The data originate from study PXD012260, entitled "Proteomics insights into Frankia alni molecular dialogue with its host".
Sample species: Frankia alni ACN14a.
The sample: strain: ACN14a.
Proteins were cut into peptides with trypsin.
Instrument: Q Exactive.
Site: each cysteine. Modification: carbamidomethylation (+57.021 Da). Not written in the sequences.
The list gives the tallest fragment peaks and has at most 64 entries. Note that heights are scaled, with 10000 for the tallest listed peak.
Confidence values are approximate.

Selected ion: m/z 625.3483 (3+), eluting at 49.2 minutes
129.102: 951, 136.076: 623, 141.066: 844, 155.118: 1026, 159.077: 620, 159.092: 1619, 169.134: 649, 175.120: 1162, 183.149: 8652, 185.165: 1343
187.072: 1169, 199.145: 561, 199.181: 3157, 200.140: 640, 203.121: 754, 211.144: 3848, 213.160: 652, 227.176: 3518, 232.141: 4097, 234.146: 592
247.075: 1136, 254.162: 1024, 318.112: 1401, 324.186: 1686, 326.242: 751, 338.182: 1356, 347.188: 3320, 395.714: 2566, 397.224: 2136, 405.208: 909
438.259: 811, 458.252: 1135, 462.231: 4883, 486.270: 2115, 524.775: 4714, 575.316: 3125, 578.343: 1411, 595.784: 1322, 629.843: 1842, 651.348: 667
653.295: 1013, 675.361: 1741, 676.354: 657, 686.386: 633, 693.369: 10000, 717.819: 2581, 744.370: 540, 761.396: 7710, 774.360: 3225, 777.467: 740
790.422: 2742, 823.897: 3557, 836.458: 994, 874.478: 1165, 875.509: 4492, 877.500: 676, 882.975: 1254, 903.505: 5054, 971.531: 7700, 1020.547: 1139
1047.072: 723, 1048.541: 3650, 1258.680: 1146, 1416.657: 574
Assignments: y2 at 234.146, y4 at 405.208, y5 at 462.231, y6 at 575.316, y7 at 761.396, y8 at 874.478, y9 at 971.531, y9^2+ at 486.270, b2 at 254.162, b5 at 578.343, b6 at 693.369, b6^2+ at 347.188, b7 at 790.422, b7^2+ at 395.714, b8 at 903.505, y1-H2O at 129.102, y7-NH3 at 744.370, b6-H2O at 675.361, b6-H2O^2+ at 338.182, a8 at 875.509, int PI-CO at 183.149, int PI at 211.144, int PIW at 397.224, W immonium at 159.092
Interpretation: PRPVQDPIPIWIGGNSK (0.99)
Modifications: none
Elemental formula: C86H136N24O23
Precursor error: +1.1 ppm
Bonds covered: 11 of 16
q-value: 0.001
Source protein: Alkanesulfonate monooxygenase (FMNH2-dependent aliphatic sulfonate monooxygenase 1) (FRAAL3305, Q0RKK9)
Residues: 172-188
Observed mass: 1873.023 Da
Order not shown by the fragments: P1-R2, P3-Q5, G14-N15, S16-K17